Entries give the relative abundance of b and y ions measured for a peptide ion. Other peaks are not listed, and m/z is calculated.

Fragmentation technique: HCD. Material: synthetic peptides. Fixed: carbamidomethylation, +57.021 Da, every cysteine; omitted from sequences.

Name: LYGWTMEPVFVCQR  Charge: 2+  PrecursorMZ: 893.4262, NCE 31
175.119/4 = y1, 277.155/12 = b2, 303.178/2 = y2, 334.176/14 = b3
453.237/3 = y7^2, 463.208/13 = y3, 520.255/3 = b4, 562.277/7 = y4
709.345/12 = y5, 752.344/2 = b6, 808.413/3 = y6, 881.386/2 = b7
905.466/100 = y7, 1034.509/28 = y8, 1165.549/30 = y9, 1266.597/42 = y10
1452.676/3 = y11, 1509.698/12 = y12

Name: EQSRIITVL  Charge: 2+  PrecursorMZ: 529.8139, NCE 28
132.102/49 = y1, 231.170/41 = y2, 258.108/4 = b2, 307.666/1 = b5^2
332.218/5 = y3, 364.208/6 = b6^2, 414.732/21 = b7^2, 445.302/1 = y4
464.267/4 = b8^2, 501.242/3 = b4, 614.326/10 = b5, 714.487/2 = y6
727.410/40 = b6, 801.519/22 = y7, 828.457/100 = b7, 927.526/59 = b8
929.578/1 = y8

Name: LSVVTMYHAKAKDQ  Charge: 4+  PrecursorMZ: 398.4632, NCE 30
147.076/100 = y1, 201.123/97 = b2, 262.103/23 = y2, 300.192/12 = b3
390.198/9 = y3, 398.197/8 = y10^3, 399.217/87 = y7^2, 431.220/18 = y11^3
461.235/18 = y4, 480.749/64 = y8^2, 546.269/47 = y9^2, 589.330/27 = y5
596.793/77 = y10^2, 646.327/46 = y11^2, 660.367/55 = y6, 797.426/31 = y7
960.490/13 = y8

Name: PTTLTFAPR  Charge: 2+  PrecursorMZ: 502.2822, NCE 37
175.119/10 = y1, 199.108/22 = b2, 272.172/18 = y2, 300.155/10 = b3
343.209/16 = y3, 413.239/1 = b4, 490.277/37 = y4, 591.325/82 = y5
704.409/48 = y6, 805.457/100 = y7, 906.504/82 = y8

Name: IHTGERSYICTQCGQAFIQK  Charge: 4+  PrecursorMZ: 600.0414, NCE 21
147.113/27 = y1, 251.150/17 = b2, 268.166/6 = y4^2, 275.171/22 = y2
388.255/22 = y3, 396.224/9 = y7^2, 406.529/9 = b10^3, 440.212/11 = b11^3
472.733/12 = b8^2, 476.239/36 = y8^2, 482.898/22 = b12^3, 529.275/41 = b9^2
535.324/48 = y4, 536.242/42 = b13^3, 555.249/19 = b14^3, 597.935/29 = b15^3
606.361/100 = y5, 609.290/58 = b10^2, 621.614/29 = b16^3, 659.814/58 = b11^2
670.637/9 = b17^3, 716.338/9 = y18^3, 723.843/83 = b12^2, 734.420/24 = y6
791.441/73 = y7, 803.859/22 = b13^2, 832.369/15 = b14^2, 896.399/20 = b15^2
931.917/18 = b16^2, 951.472/89 = y8, 1005.451/14 = b17^2

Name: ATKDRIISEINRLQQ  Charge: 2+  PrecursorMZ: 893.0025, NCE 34
147.076/16 = y1, 173.092/2 = b2, 275.135/6 = y2, 301.187/2 = b3
416.214/7 = b4, 507.783/6 = b9^2, 544.320/8 = y4, 572.315/14 = b5
658.363/7 = y5, 685.399/100 = b6, 699.397/22 = b12^2, 742.913/5 = y12^2
755.939/6 = b13^2, 771.447/23 = y6, 798.483/19 = b7, 806.960/9 = y13^2
819.968/26 = b14^2, 900.490/6 = y7, 987.522/31 = y8, 1014.558/18 = b9
1100.606/28 = y9, 1127.642/7 = b10, 1213.690/23 = y10, 1241.685/7 = b11

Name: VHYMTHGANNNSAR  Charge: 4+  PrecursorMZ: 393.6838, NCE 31
167.098/3 = y3^2, 175.119/82 = y1, 237.135/100 = b2, 246.156/64 = y2
266.123/2 = b4^2, 333.188/75 = y3, 385.176/16 = b6^2, 400.198/27 = b3
413.687/30 = b7^2, 447.231/11 = y4, 449.205/19 = b8^2, 506.227/18 = b9^2
531.238/2 = b4, 563.248/6 = b10^2, 620.270/2 = b11^2, 632.286/4 = b5
769.345/7 = b6

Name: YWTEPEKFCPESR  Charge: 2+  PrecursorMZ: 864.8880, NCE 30
262.151/18 = y2, 350.150/35 = b2, 451.198/8 = b3, 488.246/6 = y4
575.271/39 = y9^2, 690.317/39 = y11^2, 783.356/18 = y12^2, 795.345/10 = y6
923.440/9 = y7, 1149.536/100 = y9, 1379.626/27 = y11

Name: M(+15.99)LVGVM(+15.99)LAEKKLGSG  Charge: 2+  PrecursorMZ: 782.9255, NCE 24
163.071/4 = y2, 220.093/3 = y3, 261.127/65 = b2, 333.177/10 = y4
360.195/100 = b3, 417.217/20 = b4, 461.272/26 = y5, 516.285/23 = b5
525.287/4 = y10^2, 589.367/33 = y6, 603.332/34 = y12^2, 616.841/25 = b11^2
652.866/71 = y13^2, 663.320/9 = b6, 673.383/71 = b12^2, 701.893/30 = b13^2
709.408/10 = y14^2, 718.409/21 = y7, 745.409/34 = b14^2, 776.404/11 = b7
789.446/27 = y8, 847.442/8 = b8, 902.531/18 = y9, 976.484/11 = b9
1049.566/36 = y10, 1104.579/3 = b10, 1148.634/8 = y11, 1205.656/63 = y12
1232.674/8 = b11, 1304.724/17 = y13